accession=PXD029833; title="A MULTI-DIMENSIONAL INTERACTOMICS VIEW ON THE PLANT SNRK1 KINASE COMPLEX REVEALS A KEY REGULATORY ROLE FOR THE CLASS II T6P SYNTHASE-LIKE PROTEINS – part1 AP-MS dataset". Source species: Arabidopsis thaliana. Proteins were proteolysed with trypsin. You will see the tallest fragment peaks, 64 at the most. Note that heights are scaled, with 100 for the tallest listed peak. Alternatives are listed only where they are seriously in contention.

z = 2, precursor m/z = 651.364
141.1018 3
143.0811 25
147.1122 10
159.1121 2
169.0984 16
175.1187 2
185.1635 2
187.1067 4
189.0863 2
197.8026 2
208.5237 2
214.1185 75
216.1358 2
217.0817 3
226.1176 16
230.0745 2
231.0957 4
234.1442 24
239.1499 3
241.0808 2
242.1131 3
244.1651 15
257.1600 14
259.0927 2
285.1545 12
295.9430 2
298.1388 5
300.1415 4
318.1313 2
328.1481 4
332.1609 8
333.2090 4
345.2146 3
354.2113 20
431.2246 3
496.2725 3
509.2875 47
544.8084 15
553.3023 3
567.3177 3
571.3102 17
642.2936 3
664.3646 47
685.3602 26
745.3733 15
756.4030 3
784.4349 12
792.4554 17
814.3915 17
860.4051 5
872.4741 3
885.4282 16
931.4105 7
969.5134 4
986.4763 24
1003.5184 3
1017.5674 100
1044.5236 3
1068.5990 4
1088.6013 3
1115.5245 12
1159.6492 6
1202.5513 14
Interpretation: AAAAPQKPAYVSK - 99%
Monoisotopic mass: 1300.7139 Da | Share of listed intensity explained: 70% | Backbone bonds with an ion: 10 of 12 | Measured neutral mass: 1300.713 Da | Residues whose order the peaks leave open: P5-Q6
Peak annotations: int AP-CO at 141.1018; b2 at 143.0811; y1 at 147.1122; int VS-CO at 159.1121; int AP at 169.0984; int VS at 187.1067; b3 at 214.1185; y2-H2O at 216.1358; int PQ at 226.1176; y2 at 234.1442; a4 at 257.1600; b4 at 285.1545; int PAY at 332.1609; y3 at 333.2090; int PQK at 354.2113; int PAYV at 431.2246; y4 at 496.2725; y9 2+ at 509.2875; y10 2+ at 544.8084; y5 at 567.3177; y6 at 664.3646; int PQKPAY at 685.3602; y7 at 792.4554; b10 at 969.5134; y9 at 1017.5674; b11 at 1068.5990; y10 at 1088.6013; y11 at 1159.6492